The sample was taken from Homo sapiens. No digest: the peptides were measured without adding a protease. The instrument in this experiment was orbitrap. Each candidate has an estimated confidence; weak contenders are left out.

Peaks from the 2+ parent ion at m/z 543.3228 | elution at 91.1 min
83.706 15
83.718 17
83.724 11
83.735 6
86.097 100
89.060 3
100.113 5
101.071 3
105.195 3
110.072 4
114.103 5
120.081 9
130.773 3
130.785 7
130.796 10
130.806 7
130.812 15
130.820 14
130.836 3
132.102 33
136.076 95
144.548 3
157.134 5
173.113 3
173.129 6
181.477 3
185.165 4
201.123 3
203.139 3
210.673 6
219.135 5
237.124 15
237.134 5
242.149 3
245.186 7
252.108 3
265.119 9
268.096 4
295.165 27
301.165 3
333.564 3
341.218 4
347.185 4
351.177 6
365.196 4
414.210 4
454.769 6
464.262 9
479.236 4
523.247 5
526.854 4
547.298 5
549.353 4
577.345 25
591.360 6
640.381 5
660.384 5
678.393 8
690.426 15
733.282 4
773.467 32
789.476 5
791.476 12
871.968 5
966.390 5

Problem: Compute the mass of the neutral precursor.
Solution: It comes to 1084.631 Da, via (m/z − 1.00728) × 2.

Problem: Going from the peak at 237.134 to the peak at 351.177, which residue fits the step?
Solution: The peaks are 114.043 apart, matching asparagine (N) with residue mass 114.043.

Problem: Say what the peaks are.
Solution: 86.10 -> imm L/I; 110.07 -> imm H; 132.10 -> y1; 136.08 -> imm Y; 237.12 -> internal TY-28; 237.13 -> b2; 252.11 -> internal HN; 265.12 -> internal TY; 295.17 -> y2; 341.22 -> internal NLL; 351.18 -> b3; 365.20 -> internal HNL; 464.26 -> b4; 549.35 -> a5; 577.35 -> b5; 690.43 -> b6; 773.47 -> b7-18; 791.48 -> b7

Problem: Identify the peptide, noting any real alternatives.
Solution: VHNLLLTYL
How sure: 99%
Alternative assignments: none

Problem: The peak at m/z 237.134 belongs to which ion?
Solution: m/z 237.134 is labelled b2, which refers to the first 2 residues (VH), charge 1+.

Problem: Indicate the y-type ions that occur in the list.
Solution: y1 and y2.

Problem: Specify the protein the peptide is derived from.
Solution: ADP-ribosylation factor-like protein 6-interacting protein 1 (ARL6IP1, Q15041), residues 155 to 163.